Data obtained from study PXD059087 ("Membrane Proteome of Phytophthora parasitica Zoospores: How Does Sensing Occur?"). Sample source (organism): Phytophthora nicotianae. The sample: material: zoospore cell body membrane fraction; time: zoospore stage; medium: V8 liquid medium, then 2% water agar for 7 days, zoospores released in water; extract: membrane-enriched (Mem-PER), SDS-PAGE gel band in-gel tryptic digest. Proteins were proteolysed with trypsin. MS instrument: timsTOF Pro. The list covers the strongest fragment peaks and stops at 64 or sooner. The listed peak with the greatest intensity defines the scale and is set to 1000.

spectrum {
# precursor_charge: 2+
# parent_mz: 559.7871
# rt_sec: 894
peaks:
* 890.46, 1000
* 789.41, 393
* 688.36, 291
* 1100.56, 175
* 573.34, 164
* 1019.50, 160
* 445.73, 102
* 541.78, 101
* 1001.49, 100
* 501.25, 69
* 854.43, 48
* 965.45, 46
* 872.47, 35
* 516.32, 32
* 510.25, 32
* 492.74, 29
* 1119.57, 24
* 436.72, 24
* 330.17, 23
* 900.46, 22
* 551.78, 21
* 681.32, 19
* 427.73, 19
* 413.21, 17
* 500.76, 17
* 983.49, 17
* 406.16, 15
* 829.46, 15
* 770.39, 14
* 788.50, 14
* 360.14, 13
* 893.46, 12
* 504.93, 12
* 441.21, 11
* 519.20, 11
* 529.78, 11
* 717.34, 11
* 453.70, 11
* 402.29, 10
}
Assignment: VETTDGDIIR - almost certain, 99%
Mods: none
Molecular formula: C46H79N13O19
Error: -1.7 ppm
Bond coverage: 6 of 9
Species: Phytophthora nicotianae
Measured neutral mass: 1117.560 Da
Termini: one end was not made by the enzyme
Residues the ladder does not order: D7-R10
Peak labels: 330.17 b3; 413.21 b4-H2O; 436.72 y8-H2O^2+; 445.73 y8^2+; 501.25 y9-H2O^2+; 510.25 y9^2+; 516.32 y4; 573.34 y5; 688.36 y6; 789.41 y7; 890.46 y8; 1001.49 y9-H2O; 1019.50 y9